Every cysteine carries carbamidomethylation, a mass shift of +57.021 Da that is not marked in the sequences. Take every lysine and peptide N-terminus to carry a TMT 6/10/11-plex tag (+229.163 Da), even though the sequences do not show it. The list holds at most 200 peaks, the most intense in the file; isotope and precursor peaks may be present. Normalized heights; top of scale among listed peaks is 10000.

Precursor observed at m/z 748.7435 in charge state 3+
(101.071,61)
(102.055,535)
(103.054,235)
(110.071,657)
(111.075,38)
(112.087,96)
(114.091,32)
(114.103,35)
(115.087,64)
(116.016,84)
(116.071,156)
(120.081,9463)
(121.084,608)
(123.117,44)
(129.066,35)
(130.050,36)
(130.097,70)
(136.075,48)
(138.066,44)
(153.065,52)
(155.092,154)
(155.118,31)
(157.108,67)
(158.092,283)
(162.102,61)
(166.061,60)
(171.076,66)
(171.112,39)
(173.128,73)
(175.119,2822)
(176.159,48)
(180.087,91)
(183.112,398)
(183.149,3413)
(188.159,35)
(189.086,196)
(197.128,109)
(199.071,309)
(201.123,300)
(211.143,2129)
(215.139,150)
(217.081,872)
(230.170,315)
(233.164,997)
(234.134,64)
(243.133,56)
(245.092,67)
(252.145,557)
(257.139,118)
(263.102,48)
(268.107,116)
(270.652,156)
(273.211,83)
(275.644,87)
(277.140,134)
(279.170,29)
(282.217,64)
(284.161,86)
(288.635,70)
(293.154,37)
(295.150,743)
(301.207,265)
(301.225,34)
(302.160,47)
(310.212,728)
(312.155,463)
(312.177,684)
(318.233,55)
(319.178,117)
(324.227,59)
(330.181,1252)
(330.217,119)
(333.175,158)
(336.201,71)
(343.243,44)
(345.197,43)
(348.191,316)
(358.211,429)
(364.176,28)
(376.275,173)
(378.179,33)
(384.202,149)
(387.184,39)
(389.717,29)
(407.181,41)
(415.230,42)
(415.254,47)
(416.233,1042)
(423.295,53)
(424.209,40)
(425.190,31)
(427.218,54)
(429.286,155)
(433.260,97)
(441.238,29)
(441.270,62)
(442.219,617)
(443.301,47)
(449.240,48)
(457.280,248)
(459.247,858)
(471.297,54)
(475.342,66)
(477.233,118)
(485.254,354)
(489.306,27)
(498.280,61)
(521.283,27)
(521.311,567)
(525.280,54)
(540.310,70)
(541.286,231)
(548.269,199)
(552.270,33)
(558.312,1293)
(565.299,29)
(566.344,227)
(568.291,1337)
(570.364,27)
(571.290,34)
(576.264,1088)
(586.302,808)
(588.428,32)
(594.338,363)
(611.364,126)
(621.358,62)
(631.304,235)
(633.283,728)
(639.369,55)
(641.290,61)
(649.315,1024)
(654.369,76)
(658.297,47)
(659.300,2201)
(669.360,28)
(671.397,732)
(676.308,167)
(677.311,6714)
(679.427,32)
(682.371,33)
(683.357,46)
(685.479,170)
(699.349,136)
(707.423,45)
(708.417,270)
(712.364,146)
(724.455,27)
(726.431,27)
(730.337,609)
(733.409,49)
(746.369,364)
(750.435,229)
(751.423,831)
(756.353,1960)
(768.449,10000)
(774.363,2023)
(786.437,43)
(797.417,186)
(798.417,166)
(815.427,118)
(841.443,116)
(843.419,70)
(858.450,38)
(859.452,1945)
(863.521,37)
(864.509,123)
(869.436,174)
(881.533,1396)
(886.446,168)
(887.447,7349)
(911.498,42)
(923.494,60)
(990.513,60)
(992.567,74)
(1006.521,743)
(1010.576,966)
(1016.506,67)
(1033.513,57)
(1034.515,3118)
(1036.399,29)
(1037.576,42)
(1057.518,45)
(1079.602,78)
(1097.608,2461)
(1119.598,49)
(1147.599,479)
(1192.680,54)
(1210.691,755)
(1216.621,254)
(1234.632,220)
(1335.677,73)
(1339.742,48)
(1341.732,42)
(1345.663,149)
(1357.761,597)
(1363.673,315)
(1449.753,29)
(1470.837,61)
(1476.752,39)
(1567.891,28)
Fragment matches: {"175.12": "y1", "312.18": "y2", "459.25": "y3", "558.31": "y4", "671.40": "y5", "336.20": "y5++", "768.45": "y6", "881.53": "y7", "441.27": "y7++", "1010.58": "y8", "1097.61": "y9", "1210.69": "y10", "1357.76": "y11", "1470.84": "y12", "1567.89": "y13", "301.21": "b1", "416.23": "b2", "576.26": "b3", "677.31": "b4", "774.36": "b5", "887.45": "b6", "1034.52": "b7", "1147.60": "b8", "1234.63": "b9", "1363.67": "b10", "1476.75": "b11", "157.11": "y1-H2O", "158.09": "y1-NH3", "295.15": "y2-NH3", "442.22": "y3-NH3", "541.29": "y4-NH3", "654.37": "y5-NH3", "751.42": "y6-NH3", "864.51": "y7-NH3", "992.57": "y8-H2O", "1079.60": "y9-H2O", "1192.68": "y10-H2O", "1339.74": "y11-H2O", "659.30": "b4-H2O", "756.35": "b5-H2O", "869.44": "b6-H2O", "1016.51": "b7-H2O", "1216.62": "b9-H2O", "1345.66": "b10-H2O", "273.21": "a1", "548.27": "a3", "649.32": "a4", "746.37": "a5", "859.45": "a6", "1006.52": "a7", "1119.60": "a8", "1335.68": "a10", "173.13": "internal LS-CO", "183.11": "internal LS-H2O", "183.15": "internal PI-CO", "189.09": "internal SE-CO", "199.07": "internal SE-H2O", "201.12": "internal LS", "211.14": "internal PI", "215.14": "internal EI-CO", "217.08": "internal SE", "243.13": "internal EI", "310.21": "internal PLV", "324.23": "internal IPL", "330.18": "internal FLS-H2O", "348.19": "internal FLS", "358.21": "internal PIF", "384.20": "internal VFH", "423.30": "internal IPLV", "427.22": "internal SEIP", "457.28": "internal PLVF", "471.30": "internal PIFL", "477.23": "internal FLSE", "594.34": "internal PLVFH", "102.06": "Imm-E", "110.07": "Imm-H", "112.09": "Imm-R-NH3", "120.08": "Imm-F", "230.17": "tag ion", "111.08": "Imm-H M+1", "121.08": "Imm-F M+1"}
First choice: ADCTPIFLSEIPLVFHR, 99%
Molecular formula: C101[13C]4H163N24[15N]O27S
Calculated mass: 2243.1976 Da
Error: +5.0 ppm
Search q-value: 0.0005
Source protein: Uncharacterized protein (NEMVEDRAFT_v1g237598, A7SYK6)
Protein's organism: Nematostella vectensis
Observed mass: 2243.209 Da

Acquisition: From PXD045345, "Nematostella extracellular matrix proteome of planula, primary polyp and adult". The sample is from Nematostella vectensis. Sample conditions: material: decellularized mesoglea (extracellular matrix). Proteolysis: trypsin. Analysis was carried out on Q Exactive.